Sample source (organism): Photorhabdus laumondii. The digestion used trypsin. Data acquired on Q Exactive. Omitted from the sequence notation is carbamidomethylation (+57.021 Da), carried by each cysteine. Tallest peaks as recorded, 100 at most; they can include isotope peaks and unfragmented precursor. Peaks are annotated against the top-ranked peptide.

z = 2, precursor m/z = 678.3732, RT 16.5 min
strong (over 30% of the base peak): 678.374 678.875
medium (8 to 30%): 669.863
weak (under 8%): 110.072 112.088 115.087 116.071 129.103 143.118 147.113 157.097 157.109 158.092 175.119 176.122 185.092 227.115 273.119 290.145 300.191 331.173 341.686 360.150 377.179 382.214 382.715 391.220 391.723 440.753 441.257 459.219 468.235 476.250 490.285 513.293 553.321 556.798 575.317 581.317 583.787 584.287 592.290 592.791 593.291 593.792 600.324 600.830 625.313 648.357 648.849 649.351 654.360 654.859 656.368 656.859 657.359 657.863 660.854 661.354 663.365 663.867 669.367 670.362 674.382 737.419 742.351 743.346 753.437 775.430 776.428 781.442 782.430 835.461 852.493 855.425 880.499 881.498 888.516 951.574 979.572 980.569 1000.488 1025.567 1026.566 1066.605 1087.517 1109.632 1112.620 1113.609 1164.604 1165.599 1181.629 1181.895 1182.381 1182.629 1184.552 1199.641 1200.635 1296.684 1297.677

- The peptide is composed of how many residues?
  Peptide length = 12 residues.

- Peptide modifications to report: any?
  Nope.

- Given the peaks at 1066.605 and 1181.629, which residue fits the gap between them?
  Measured gap 115.024 versus residue mass 115.027: a match to aspartate (D).

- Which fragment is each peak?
  imm(H) 110.07
imm(R-NH3) 112.09
y1-H2O 157.11
y1-NH3 158.09
y1 175.12
y1 M+1 176.12
b2-NH3 227.12
y2-NH3 273.12
y2 290.15
TVV internal 300.19
b3 331.17
b6++ 341.69
y3-NH3 360.15
y3 377.18
b7-H2O++ 382.21
b7-H2O++ M+1 382.72
b7++ 391.22
b7++ M+1 391.72
b8++ 440.75
b8++ M+1 441.26
y4-NH3 459.22
b4 468.24
y4 476.25
b9++ 490.29
y9++ 513.29
a5 553.32
y5 575.32
b5 581.32
y11++ 600.32
y11++ M+1 600.83
y6-H2O 656.37
p-H2O++ 669.37
p-NH3++ 669.86
p-NH3++ M+1 670.36
y6 674.38
p++ 678.37
p++ M+1 678.88
a7 753.44
y7 775.43
y7 M+1 776.43
b7 781.44
b8 880.50
b8 M+1 881.50
y8 888.52
a9 951.57
b9 979.57
b9 M+1 980.57
y9 1025.57
y9 M+1 1026.57
b10 1066.61
y10 1112.62
y10 M+1 1113.61
b11-NH3 1164.60
b11-NH3 M+1 1165.60
b11 1181.63
b11 M+1 1182.63
y11 1199.64
y11 M+1 1200.64

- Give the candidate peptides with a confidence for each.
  {"RSSHITVVVSDR": 0.99}

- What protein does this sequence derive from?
  Large ribosomal subunit protein uL22 (rplV, Q7MYF6), residues 99 to 110.

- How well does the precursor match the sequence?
  The computed m/z is 678.3731; the error is therefore +0.1 ppm.

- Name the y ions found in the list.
  y1, y2, y3, y4, y5, y6, y7, y8, y9, y10 and y11.

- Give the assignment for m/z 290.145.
  m/z 290.145 represents y2, namely the last 2 residues (DR), charge 1+.